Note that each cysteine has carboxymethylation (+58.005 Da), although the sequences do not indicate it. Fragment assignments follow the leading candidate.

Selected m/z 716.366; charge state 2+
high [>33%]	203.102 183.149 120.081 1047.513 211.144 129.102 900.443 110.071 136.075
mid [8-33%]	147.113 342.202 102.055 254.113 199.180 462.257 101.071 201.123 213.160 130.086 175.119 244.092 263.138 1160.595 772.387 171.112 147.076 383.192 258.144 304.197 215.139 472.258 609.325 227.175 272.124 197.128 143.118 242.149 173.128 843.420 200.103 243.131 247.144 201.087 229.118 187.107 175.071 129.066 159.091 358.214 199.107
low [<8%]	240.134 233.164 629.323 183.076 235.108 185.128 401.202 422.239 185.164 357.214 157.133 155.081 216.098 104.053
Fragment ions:
  147.113 y1 +K
  462.257 y4 +SVE
  609.325 y5 +F
  772.387 y6 +Y
  843.420 y7 +A
  900.443 y8 +G
  1047.513 y9 +F
  1160.595 y10 +L
  629.323 y11(2+) +P
  175.071 b2 +SS
  272.124 b3 +P
  129.102 y1-H2O
  130.086 y1-NH3
  258.144 y2-H2O
  357.214 y3-H2O
  254.113 b3-H2O
  147.076 a2
  358.214 internal-PLF
  102.055 immonium E
  120.081 immonium F
  136.075 immonium Y
Best match: SSPLFGAYFSVEK [strong, 90%]
Mods: none; Chemical formula: C68H98N14O20; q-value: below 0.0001; Species: Callithrix jacchus; Neutral mass: 1430.717 Da; Residues whose order the peaks leave open: S10-E12

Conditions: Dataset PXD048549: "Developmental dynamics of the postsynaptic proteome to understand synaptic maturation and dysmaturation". The study's record names Callithrix jacchus and Mus musculus. Experimental condition: health: normal; time: adult; extract: postsynaptic density fraction. Proteolysis: trypsin. MS2 spectra: HCD, acquired on Q Exactive HF-X.